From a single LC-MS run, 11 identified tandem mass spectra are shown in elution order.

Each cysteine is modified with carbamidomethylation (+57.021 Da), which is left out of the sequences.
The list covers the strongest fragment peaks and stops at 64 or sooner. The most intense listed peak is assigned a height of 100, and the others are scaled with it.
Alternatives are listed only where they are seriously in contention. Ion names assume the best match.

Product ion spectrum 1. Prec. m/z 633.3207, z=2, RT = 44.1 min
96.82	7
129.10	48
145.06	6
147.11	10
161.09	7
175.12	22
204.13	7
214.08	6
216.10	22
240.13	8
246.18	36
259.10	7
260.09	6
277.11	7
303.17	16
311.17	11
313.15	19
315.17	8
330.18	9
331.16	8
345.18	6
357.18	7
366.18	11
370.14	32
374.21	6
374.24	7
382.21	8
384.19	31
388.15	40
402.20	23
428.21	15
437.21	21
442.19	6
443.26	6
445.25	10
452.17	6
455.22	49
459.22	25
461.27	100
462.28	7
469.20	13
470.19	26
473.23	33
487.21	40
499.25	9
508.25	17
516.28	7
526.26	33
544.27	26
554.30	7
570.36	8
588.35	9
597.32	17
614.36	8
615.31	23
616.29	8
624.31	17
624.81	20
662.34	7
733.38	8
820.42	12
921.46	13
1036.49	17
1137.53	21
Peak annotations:
ion	m/z
y1 +R	175.12
y6	662.34
y7 +A	733.38
y8 +S	820.42
y9 +T	921.46
y10 +D	1036.49
y11 +T	1137.53
b3 +KTD	345.18
y5-NH3	544.27
y8-NH3^2	402.20
b4-H2O	428.21
precursor-H2O^2	624.31
precursor-NH3^2	624.81
Rank 1: KTDTSATVEASR
Confidence in the match: 99%
Runners-up: none in contention
Stretches of unproven order: T7-S11

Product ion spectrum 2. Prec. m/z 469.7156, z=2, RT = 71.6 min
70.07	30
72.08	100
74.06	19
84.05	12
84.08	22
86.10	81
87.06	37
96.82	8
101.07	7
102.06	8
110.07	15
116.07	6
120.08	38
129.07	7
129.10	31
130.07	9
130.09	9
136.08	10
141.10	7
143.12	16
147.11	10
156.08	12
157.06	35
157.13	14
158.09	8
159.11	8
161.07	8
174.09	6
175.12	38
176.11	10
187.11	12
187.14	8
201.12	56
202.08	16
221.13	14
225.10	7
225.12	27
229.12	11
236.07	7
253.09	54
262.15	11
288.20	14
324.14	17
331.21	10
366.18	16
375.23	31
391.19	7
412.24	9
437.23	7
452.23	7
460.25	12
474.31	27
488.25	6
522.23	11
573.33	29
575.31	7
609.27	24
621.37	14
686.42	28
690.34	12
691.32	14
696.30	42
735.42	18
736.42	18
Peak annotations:
ion	m/z
y1 +R	175.12
y2 +S	262.15
y3 +E	391.19
y4 +M	522.23
y5 +S	609.27
y6 +S	696.30
y1-NH3	158.09
b2-H2O	225.12
a1	116.07
imm V	72.08
imm T	74.06
imm E-H2O	84.05
imm E	102.06
Rank 1: (ac)-TVSSMESR
Confidence in the match: 99%
Runners-up: none in contention
Stretches of unproven order: T1-V2

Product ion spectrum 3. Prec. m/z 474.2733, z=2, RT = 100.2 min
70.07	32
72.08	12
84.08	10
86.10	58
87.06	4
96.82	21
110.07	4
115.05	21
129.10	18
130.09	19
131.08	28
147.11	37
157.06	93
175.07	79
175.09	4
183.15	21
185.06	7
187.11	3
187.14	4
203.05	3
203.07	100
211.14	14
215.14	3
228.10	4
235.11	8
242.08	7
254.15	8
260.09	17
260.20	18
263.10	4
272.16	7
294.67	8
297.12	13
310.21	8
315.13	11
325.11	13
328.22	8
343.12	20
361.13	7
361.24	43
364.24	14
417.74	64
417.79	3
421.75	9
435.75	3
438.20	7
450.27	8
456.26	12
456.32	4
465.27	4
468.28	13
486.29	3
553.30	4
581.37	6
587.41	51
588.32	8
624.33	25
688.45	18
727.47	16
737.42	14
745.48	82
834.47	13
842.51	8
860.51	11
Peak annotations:
ion	m/z
y1 +K	147.11
y2 +I	260.20
y3 +T	361.24
y5 +IL	587.41
y6 +T	688.45
y7 +G	745.48
y8 +D	860.51
b2 +SD	203.07
b3 +G	260.09
b4 +T	361.13
y1-H2O	129.10
y1-NH3	130.09
y4-H2O	456.32
y7-H2O	727.47
y7-H2O^2	364.24
y8-H2O^2	421.75
b2-H2O	185.06
b3-H2O	242.08
b4-H2O	343.12
a2	175.07
precursor-H2O^2	465.27
TI-CO internal	187.14
TI internal	215.14
GTI-H2O internal	254.15
GTI internal	272.16
TIL-H2O internal	310.21
TIL internal	328.22
imm K-NH3	84.08
imm L/I	86.10
Rank 1: SDGTILTIK
Confidence in the match: 99%
Runners-up: none in contention
Stretches of unproven order: none

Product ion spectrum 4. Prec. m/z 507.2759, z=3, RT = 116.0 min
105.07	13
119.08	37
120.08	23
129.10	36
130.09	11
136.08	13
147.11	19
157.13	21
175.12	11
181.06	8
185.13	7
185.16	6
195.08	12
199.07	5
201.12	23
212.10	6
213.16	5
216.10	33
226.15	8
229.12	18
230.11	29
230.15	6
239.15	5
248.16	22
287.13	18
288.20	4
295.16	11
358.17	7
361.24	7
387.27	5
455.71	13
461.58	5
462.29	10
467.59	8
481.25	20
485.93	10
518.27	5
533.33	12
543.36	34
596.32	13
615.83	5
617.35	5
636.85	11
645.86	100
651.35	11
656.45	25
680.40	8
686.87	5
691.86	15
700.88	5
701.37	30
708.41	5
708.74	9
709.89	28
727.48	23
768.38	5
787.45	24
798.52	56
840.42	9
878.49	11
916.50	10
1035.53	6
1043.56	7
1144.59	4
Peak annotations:
ion	m/z
y1 +K	147.11
y2 +T	248.16
y3 +L	361.24
y4 +T	462.29
y5 +A	533.33
y6 +F	680.40
y9 +PEE	1035.53
y9^2	518.27
y10^2 +R	596.32
y11^2 +V	645.86
y12^2 +Q	709.89
b2 +TQ	230.11
b7	840.42
y1-H2O	129.10
y1-NH3	130.09
y2-H2O	230.15
y11-H2O^2	636.85
y12-H2O^2	700.88
y12-NH3^2	701.37
b2-H2O	212.10
imm F	120.08
Rank 1: TQVRPEEFATLTK
Confidence in the match: 99%
Runners-up: none in contention
Stretches of unproven order: P5-E7

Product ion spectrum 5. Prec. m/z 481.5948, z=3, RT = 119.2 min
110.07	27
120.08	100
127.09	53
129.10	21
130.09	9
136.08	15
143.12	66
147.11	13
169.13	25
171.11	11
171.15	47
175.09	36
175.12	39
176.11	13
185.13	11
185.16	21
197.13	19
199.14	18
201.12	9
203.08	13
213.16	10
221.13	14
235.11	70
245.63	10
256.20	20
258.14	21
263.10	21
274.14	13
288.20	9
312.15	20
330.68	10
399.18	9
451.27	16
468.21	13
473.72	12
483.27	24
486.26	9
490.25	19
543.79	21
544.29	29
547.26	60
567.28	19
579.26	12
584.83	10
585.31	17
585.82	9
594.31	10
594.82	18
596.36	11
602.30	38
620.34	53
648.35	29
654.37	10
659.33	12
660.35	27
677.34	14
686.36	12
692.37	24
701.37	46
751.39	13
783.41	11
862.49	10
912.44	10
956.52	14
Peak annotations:
ion	m/z
y1 +R	175.12
y4 +PM(ox)A	490.25
y4^2	245.63
y5 +G	547.26
y5^2	274.14
y6 +L	660.35
y6^2	330.68
b2 +VV	199.14
y5-CH4SO	483.27
y6-CH4SO	596.36
a2	171.15
Rank 1: VVPVDSSVLGPM(ox)AR
Confidence in the match: 90%
Runners-up: none in contention
Stretches of unproven order: P3-V8, P11-A13

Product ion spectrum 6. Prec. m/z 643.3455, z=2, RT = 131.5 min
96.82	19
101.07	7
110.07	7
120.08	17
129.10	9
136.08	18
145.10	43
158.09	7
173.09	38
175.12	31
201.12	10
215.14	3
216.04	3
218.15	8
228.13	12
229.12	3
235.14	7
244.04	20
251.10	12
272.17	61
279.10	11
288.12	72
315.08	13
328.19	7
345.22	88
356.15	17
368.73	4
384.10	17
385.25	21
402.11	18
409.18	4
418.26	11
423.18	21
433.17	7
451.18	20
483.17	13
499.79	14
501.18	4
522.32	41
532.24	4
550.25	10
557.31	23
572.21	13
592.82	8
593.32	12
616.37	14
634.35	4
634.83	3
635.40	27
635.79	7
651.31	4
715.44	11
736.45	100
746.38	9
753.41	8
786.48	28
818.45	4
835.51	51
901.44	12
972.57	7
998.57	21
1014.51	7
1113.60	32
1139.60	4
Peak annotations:
ion	m/z
y1 +R	175.12
y2 +P	272.17
y3 +I	385.25
y4 +H	522.32
y5 +L	635.40
y6 +T	736.45
y6^2	368.73
y7 +V	835.51
y7^2	418.26
y8 +Y	998.57
y8^2	499.79
y9 +D	1113.60
y9^2	557.31
y10^2 +A	592.82
b2 +TA	173.09
b3 +D	288.12
b4 +Y	451.18
b5 +V	550.25
b8 +TLH	901.44
b9 +I	1014.51
y1-NH3	158.09
b4-H2O	433.17
b5-H2O	532.24
b7-H2O	746.38
a2	145.10
a4	423.18
precursor-H2O^2	634.35
precursor-NH3^2	634.83
VT internal	201.12
TL internal	215.14
DY-CO internal	251.10
DY internal	279.10
imm H	110.07
imm Y	136.08
Rank 1: TADYVTLHIPR
Confidence in the match: 99%
Runners-up: none in contention
Stretches of unproven order: none

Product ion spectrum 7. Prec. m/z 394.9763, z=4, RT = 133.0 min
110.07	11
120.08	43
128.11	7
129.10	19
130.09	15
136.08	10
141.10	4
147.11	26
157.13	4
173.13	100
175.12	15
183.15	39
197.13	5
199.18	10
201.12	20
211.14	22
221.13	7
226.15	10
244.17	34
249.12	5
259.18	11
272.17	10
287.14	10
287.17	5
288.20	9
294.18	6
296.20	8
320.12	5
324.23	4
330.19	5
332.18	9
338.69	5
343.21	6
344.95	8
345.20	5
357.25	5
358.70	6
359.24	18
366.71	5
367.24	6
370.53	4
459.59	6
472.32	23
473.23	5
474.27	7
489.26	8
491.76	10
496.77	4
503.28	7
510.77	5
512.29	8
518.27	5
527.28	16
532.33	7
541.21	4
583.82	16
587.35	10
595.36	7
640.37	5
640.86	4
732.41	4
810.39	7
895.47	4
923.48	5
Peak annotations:
ion	m/z
y1 +K	147.11
y2 +P	244.17
y3 +L	357.25
y5 +TH	595.36
y6 +H	732.41
y6^2	366.71
y7 +Y	895.47
y8^2 +S	491.76
y9^2 +A	527.28
y10^2 +I	583.82
y12^3 +PL	459.59
y12^4	344.95
b2 +SI	201.12
y1-H2O	129.10
y1-NH3	130.09
y2-H2O	226.15
y9-H2O^2	518.27
a2	173.13
IP-CO internal	183.15
IP internal	211.14
IPL internal	324.23
HTHL internal	489.26
imm H	110.07
imm Y	136.08
y12^4 isotope	345.20
Rank 1: SIPLIASYHTHLPK
Confidence in the match: 99%
Runners-up: none in contention
Stretches of unproven order: S1-I2, P3-L4, T10-H11

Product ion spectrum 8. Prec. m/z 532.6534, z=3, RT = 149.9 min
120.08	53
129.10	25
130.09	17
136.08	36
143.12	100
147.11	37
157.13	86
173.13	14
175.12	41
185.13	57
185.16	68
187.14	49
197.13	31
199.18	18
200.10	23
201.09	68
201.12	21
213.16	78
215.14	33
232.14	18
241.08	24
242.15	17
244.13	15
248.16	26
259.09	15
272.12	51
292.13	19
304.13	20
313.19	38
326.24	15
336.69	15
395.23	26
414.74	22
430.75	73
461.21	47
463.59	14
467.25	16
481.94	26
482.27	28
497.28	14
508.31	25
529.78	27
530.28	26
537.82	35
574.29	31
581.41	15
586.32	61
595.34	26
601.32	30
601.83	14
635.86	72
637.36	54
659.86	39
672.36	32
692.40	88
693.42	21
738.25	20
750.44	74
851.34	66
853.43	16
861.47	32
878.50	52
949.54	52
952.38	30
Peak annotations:
ion	m/z
y1 +R	175.12
y7^2	414.74
y9^2 +TE	529.78
y10^2 +L	586.32
y11^2 +V	635.86
y12^2 +I	692.40
b2 +VL	213.16
b3 +I	326.24
a2	185.16
Rank 1: VLIVLTEPSDVVRR
Confidence in the match: 90%
Runners-up: none in contention
Stretches of unproven order: V1-L2, T6-E7, P8-R13

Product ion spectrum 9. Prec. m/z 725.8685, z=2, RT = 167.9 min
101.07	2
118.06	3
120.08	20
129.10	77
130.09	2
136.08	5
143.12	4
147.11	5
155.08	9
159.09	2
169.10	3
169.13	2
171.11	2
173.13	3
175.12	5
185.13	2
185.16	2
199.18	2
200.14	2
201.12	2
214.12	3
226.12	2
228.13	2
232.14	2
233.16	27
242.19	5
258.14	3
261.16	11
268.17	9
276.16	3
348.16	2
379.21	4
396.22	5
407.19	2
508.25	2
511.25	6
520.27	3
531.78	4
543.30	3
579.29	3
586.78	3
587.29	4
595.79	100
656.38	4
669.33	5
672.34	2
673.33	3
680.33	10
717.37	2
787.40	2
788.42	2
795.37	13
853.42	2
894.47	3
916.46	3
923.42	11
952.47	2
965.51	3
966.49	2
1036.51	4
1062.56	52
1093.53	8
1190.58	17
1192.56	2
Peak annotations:
ion	m/z
y1 +R	175.12
y2 +G	232.14
y3 +F	379.21
y4 +E	508.25
y5 +A	579.29
y6 +T	680.33
y7 +D	795.37
y8 +Q	923.42
y9 +L	1036.51
y10 +G	1093.53
y11 +P	1190.58
y11^2	595.79
y12^2 +F	669.33
b2 +LF	261.16
b6	656.38
y11-H2O^2	586.78
y11-NH3^2	587.29
a2	233.16
GL-CO internal	143.12
PG internal	155.08
GL internal	171.11
PGL internal	268.17
PGLQ internal	396.22
PGLQD internal	511.25
imm Q	101.07
imm F	120.08
Rank 1: LFPGLQDTAEFGR
Confidence in the match: 99%
Runners-up: none in contention
Stretches of unproven order: none

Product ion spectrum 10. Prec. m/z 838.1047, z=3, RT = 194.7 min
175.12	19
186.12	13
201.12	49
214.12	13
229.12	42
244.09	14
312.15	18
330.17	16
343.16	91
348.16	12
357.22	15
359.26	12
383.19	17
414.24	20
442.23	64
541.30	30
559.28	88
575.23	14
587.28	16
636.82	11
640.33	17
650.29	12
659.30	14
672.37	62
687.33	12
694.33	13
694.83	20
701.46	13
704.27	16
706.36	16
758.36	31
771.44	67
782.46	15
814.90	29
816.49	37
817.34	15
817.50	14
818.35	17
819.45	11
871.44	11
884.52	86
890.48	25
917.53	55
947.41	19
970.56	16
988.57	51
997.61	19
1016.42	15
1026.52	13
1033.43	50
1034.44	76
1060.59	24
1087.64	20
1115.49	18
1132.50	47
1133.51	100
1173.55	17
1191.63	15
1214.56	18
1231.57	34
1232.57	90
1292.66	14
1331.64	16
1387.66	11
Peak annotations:
ion	m/z
y1 +R	175.12
y5	559.28
y6 +L	672.37
y7 +V	771.44
y8 +L	884.52
y9 +I	997.61
b2 +SI	201.12
b3 +R	357.22
b7	782.46
b9 +DE	1026.52
b10 +M(ox)	1173.55
b10^2	587.28
b11^2 +V	636.82
b12 +D	1387.66
b12^2	694.33
b13^2 +Q	758.36
b14^2 +I	814.90
b15^2 +L	871.44
VDQ internal	343.16
b12^2 isotope	694.83
Rank 1: SIRPQSIDEM(ox)VDQILVLPEGTR
Confidence in the match: 99%
Runners-up: none in contention
Stretches of unproven order: S1-I2, P4-I7, D8-E9, P18-T21

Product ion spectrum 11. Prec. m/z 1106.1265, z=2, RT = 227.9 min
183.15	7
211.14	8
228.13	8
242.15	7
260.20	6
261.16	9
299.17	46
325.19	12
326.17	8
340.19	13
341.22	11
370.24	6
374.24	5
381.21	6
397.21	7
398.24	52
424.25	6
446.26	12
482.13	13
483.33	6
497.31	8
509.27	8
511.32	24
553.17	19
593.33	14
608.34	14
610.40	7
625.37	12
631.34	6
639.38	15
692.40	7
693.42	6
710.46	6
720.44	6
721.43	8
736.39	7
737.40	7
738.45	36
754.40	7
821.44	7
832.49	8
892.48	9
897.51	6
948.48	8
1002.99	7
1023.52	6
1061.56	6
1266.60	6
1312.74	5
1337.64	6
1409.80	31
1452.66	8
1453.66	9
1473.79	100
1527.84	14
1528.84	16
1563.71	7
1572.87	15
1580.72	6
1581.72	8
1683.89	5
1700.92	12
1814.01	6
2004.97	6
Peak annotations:
ion	m/z
y3 +GGK	261.16
y4 +I	374.24
y7 +DAA	631.34
y10 +AM(ox)V	948.48
y11 +L	1061.56
y15	1473.79
y15^2	737.40
y16 +V	1572.87
y17 +Q	1700.92
y18 +I	1814.01
b3 +GIQ	299.17
b4 +V	398.24
b5 +I	511.32
b6 +Q	639.38
b7 +V	738.45
y14-CH4SO	1312.74
y15-CH4SO	1409.80
y17-NH3	1683.89
b4-NH3	381.21
b7-H2O	720.44
a4	370.24
a5	483.33
a7	710.46
QV internal	228.13
IQ internal	242.15
QVP internal	325.19
IQV internal	341.22
Rank 1: GIQVIQVPTTLLAM(ox)VDAAIGGK
Confidence in the match: 90%
Runners-up: none in contention
Stretches of unproven order: G1-Q3, P8-L11, A13-V15, D16-A18, G20-K22
Looks chimeric with: ELTAPLEPSLFLPLNVQDADQMAEVFGEIK, 3+, precursor 1105.57. Ions: y2 260.20, y4 446.26, y5 593.33, y6 692.40, b7 754.40, y7 821.44, y8 892.48, y9 1023.52, y11 1266.60, y12 1337.64, y13 1452.66, y14 1580.72

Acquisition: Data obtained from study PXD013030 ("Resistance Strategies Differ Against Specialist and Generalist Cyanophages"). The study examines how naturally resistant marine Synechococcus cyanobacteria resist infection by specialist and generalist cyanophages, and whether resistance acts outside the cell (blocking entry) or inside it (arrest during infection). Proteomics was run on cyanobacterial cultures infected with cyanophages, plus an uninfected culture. Experimental condition: organism: Synechococcus; treatment: uninfected. Peptides were generated by digestion with trypsin. Fragment spectra were generated by HCD and measured on Q Exactive.